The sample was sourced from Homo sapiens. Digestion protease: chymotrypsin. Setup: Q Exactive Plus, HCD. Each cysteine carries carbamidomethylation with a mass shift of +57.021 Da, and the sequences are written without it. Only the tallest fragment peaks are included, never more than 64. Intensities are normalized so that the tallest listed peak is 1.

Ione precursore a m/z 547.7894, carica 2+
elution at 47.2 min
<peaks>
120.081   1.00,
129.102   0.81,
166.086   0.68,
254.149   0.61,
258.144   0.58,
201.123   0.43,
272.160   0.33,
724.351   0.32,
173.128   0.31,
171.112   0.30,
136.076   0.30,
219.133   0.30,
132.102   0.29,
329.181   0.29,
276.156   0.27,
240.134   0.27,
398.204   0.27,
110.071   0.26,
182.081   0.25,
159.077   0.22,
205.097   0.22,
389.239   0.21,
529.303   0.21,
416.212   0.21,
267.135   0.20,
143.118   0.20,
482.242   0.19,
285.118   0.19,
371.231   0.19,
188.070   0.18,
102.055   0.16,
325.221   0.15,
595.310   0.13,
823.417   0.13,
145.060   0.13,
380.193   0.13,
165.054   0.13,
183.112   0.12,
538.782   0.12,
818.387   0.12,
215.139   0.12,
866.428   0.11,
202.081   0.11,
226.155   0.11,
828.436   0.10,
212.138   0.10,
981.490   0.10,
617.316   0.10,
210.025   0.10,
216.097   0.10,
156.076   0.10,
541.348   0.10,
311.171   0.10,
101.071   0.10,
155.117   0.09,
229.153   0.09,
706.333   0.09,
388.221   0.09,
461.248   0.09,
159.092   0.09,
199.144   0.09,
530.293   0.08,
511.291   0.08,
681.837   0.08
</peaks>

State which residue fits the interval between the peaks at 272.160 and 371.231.
The distance between the peaks is 99.071, which fits the residue mass of valine (V), 99.068.

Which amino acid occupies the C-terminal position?
Phenylalanine, written F.

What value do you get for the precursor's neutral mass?
1093.564 Da, i.e. (m/z − 1.00728) × 2.

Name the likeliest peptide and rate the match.
LGTVEKEATF, 0.99

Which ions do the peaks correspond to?
m/z 102.06: immonium E
m/z 120.08: immonium F
m/z 143.12: a2
m/z 166.09: y1
m/z 171.11: b2
m/z 240.13: int(GTV-H2O)
m/z 254.15: b3-H2O
m/z 258.14: int(GTV)
m/z 267.14: y2
m/z 272.16: b3
m/z 311.17: int(KEA-H2O)
m/z 329.18: int(KEA)
m/z 371.23: b4
m/z 482.24: y9-H2O++
m/z 538.78: prec-H2O++
m/z 595.31: y5
m/z 706.33: y6-H2O
m/z 724.35: y6
m/z 823.42: y7
m/z 828.44: b8
m/z 981.49: y9